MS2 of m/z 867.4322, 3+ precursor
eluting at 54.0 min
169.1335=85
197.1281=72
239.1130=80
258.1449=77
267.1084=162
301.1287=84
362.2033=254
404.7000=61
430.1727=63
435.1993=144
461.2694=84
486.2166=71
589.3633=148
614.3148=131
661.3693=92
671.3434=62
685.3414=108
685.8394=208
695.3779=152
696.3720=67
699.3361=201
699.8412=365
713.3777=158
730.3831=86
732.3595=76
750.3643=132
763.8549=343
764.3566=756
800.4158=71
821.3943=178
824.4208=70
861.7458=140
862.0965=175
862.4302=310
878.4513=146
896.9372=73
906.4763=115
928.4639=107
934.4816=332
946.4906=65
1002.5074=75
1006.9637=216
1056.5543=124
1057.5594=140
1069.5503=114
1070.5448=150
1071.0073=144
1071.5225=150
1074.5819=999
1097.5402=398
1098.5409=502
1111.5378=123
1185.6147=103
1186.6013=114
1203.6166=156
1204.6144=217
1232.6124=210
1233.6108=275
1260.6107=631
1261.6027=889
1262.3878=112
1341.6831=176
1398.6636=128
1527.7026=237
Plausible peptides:
1. RYDLLC[+57.0215]LYYHEPVSSDKVSQK	confident, 99%
PTMs: carbamidomethylation on C6
Formula: C116H178N30O36S
Precursor error: +0.3 ppm
Matched intensity: 57%
Bonds covered: 12 of 20
Protein's organism: Mus musculus
Measured neutral mass: 2599.275 Da
Order not shown by the fragments: R1-D3, P12-V13, S14-D16, S19-K21
Explained peaks:
- y10, 1074.5819
- b9, 1260.6107
- b8 isotope, 1098.5409
- b8, 1097.5402
- b11^2+, 763.8549
- b7, 934.4816
- a9 isotope, 1233.6108
- y3, 362.2033
- y11 isotope, 1204.6144
- a9, 1232.6124
- b10^2+, 699.3361
- b6, 821.3943
- internal HE, 267.1084
- y11, 1203.6166
- a8 isotope, 1070.5448
- y5, 589.3633
- y8, 878.4513
- b3, 435.1993
- precursor-NH3^3+, 861.7458
- y10-NH3, 1057.5594
- internal PVSSDK, 614.3148
- y10-H2O, 1056.5543
- b18-NH3^2+, 1111.5378
- y11-NH3, 1186.6013
- a8, 1069.5503
- y11-H2O, 1185.6147
- b5, 661.3693
- internal PV-CO, 169.1335
- y4, 461.2694
- internal YH, 301.1287
- internal HE-CO, 239.1130
- y2-NH3, 258.1449
- internal PV, 197.1281
- internal PVSSD, 486.2166
- internal YHE, 430.1727

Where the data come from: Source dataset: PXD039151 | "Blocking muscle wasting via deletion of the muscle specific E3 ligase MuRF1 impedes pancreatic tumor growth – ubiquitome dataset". Origin (species): Mus musculus. Sample details: material: tibialis anterior muscle (pooled); extract: diGly (K-ε-GG) ubiquitin remnant peptide enrichment. Proteins were digested with trypsin. How were the spectra acquired? On Orbitrap Fusion Lumos, using HCD.